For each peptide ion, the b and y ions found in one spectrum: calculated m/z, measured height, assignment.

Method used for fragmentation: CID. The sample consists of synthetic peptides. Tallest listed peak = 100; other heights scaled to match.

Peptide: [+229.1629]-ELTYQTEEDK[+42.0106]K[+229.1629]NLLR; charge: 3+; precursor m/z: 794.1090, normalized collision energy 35
288.203 1 y(2)
359.213 12 b(1)
401.287 3 y(3)
436.798 1 y(5)(2+)
472.297 10 b(2)
515.330 4 y(4)
521.850 100 y(6)(2+)
573.345 13 b(3)
579.364 20 y(7)(2+)
643.885 23 y(8)(2+)
708.406 8 y(9)(2+)
736.408 10 b(4)
754.870 3 b(10)(2+)
758.930 7 y(10)(2+)
822.960 3 y(11)(2+)
864.466 15 b(5)
872.588 4 y(5)
904.491 13 y(12)(2+)
933.498 11 b(11)(2+)
955.015 16 y(13)(2+)
965.514 6 b(6)
990.520 14 b(12)(2+)
1011.557 29 y(14)(2+)
1042.693 9 y(6)
1047.062 24 b(13)(2+)
1094.557 19 b(7)
1103.604 35 b(14)(2+)
1157.720 3 y(7)
1223.599 6 b(8)
1286.763 1 y(8)
1338.626 25 b(9)
1415.806 1 y(9)
1508.732 1 b(10)
1516.853 3 y(10)
1865.990 1 b(11)

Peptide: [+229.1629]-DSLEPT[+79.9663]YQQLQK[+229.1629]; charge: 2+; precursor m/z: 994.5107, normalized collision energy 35
345.197 12 b(1)
376.276 12 y(1)
432.229 10 b(2)
504.334 8 y(2)
545.313 19 b(3)
609.310 2 y(7)(2+)
617.418 9 y(3)
657.836 2 y(8)(2+)
674.356 100 b(4)
745.477 11 y(4)
771.409 2 b(5)
873.536 14 y(5)
952.423 4 b(6)
1036.599 43 y(6)
1217.613 31 y(7)
1243.545 5 b(8)
1314.666 41 y(8)
1371.603 2 b(9)
1484.687 3 b(10)
1556.792 2 y(10)
1612.746 5 b(11)
1643.824 9 y(11)

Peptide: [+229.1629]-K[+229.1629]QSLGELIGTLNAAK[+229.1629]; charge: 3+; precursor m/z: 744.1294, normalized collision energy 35
358.247 1 b(2)(2+)
376.276 15 y(1)
401.763 3 b(3)(2+)
447.313 26 y(2)
458.305 4 b(4)(2+)
486.816 6 b(5)(2+)
508.819 1 y(8)(2+)
518.350 20 y(3)
551.337 43 b(6)(2+)
587.428 2 b(1)
607.879 73 b(7)(2+)
632.393 49 y(4)
664.421 100 b(8)(2+)
692.932 56 b(9)(2+)
715.487 2 b(2)
799.998 32 b(11)(2+)
802.519 1 b(3)
846.525 12 y(6)
857.019 43 b(12)(2+)
892.538 46 b(13)(2+)
903.546 46 y(7)
915.603 2 b(4)
928.056 20 b(14)(2+)
972.624 1 b(5)
1016.630 10 y(8)
1101.667 4 b(6)
1129.714 3 y(9)
1214.751 7 b(7)
1315.778 1 y(11)
1327.835 5 b(8)
1384.856 1 b(9)

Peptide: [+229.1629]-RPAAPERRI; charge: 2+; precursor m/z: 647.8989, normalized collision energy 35
313.203 2 b(4)(2+)
386.271 4 b(1)
444.304 3 y(3)
504.301 2 b(7)(2+)
573.347 6 y(4)
582.352 100 b(8)(2+)
625.398 1 b(4)
851.494 7 b(6)
909.526 4 y(8)
1007.595 1 b(7)

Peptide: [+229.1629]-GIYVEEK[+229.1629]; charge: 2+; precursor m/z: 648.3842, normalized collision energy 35
287.192 33 b(1)
376.276 80 y(1)
400.276 59 b(2)
448.750 1 y(5)(2+)
505.318 63 y(2)
563.339 82 b(3)
634.361 74 y(3)
662.407 37 b(4)
733.429 63 y(4)
791.450 59 b(5)
896.493 100 y(5)
920.493 62 b(6)
1009.577 17 y(6)

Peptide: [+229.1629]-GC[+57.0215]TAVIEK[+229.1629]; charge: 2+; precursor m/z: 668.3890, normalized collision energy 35
287.192 9 b(1)
359.239 3 y(4)(2+)
376.276 74 y(1)
447.222 20 b(2)
505.318 61 y(2)
548.270 30 b(3)
618.402 87 y(3)
619.307 90 b(4)
717.471 50 y(4)
718.376 100 b(5)
788.508 38 y(5)
831.460 60 b(6)
889.556 31 y(6)
960.502 61 b(7)
1049.586 12 y(7)

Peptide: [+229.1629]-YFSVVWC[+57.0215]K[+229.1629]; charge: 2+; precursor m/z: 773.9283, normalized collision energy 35
376.276 26 y(1)
393.234 36 b(1)
536.306 44 y(2)
540.302 29 b(2)
627.334 44 b(3)
722.386 100 y(3)
726.402 60 b(4)
821.454 70 y(4)
825.471 73 b(5)
920.523 21 y(5)
1007.555 45 y(6)
1011.550 20 b(6)
1154.623 54 y(7)
1171.581 13 b(7)

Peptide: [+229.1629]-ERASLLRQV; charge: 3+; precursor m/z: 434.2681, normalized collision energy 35
258.169 33 y(4)(2+)
359.213 100 b(1)
393.745 22 y(7)(2+)
450.279 44 b(6)(2+)
471.796 11 y(8)(2+)
515.314 44 b(2)
528.330 33 b(7)(2+)
628.414 11 y(5)
715.446 11 y(6)
786.467 11 b(5)